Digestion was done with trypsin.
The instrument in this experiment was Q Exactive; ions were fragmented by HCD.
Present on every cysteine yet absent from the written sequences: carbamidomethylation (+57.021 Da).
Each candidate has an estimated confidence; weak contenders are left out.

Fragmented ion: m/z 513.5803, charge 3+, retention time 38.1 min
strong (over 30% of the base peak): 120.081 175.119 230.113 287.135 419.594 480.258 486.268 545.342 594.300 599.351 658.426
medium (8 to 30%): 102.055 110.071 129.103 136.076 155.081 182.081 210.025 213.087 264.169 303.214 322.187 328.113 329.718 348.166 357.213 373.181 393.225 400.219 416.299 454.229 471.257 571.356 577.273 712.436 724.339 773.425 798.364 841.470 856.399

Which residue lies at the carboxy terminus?
R (arginine).

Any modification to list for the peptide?
No, nothing to report.

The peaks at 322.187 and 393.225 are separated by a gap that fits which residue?
The residue matching the gap of 71.038 is alanine (A), residue mass 71.037.

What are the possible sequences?
KVENPDDFNSAFR
ID confidence: confident

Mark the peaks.
120.081	imm. F
594.300	y5
480.258	y4
175.119	y1
454.229	b4-NH3
798.364	b7
577.273	y5-NH3
471.257	b4
328.113	PDD internal
393.225	y3
322.187	y2
856.399	y7
724.339	y6-NH3
102.055	imm. E
357.213	b3

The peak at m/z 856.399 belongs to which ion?
m/z 856.399 is due to y7, that is, the last 7 residues (DFNSAFR), charge 1+.

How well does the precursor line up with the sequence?
With a calculated m/z of 513.5793, the error comes to +1.9 ppm.